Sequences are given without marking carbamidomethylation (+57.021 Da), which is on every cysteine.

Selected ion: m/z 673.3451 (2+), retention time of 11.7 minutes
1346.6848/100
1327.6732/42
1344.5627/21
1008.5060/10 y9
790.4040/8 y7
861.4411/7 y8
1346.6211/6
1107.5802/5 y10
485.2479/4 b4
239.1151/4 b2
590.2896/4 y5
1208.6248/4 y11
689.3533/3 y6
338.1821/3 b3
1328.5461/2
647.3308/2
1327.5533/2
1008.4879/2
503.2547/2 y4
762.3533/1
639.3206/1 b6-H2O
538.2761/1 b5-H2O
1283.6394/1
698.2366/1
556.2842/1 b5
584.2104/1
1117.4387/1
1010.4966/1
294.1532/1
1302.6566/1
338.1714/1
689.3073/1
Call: HTVFATVSEQAR, very strong, 99%
Modified residues: none; Formula: C58H92N18O19; Calculated mass: 1344.6786 Da; Mass error: -2.2 ppm; Bond coverage: 8 of 11

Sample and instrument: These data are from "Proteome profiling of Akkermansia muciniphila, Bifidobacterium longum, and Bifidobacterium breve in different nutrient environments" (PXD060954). The sample originates from Akkermansia muciniphila ATCC BAA-835. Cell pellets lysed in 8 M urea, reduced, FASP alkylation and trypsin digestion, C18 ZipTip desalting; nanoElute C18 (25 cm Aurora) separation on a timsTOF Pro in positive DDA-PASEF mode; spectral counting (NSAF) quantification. The sample: strain: ATCC BAA-835; treatment: monoculture; medium: BHI base medium; material: cell pellet; time: 24 h. The digest was prepared with trypsin. Acquired on timsTOF Pro.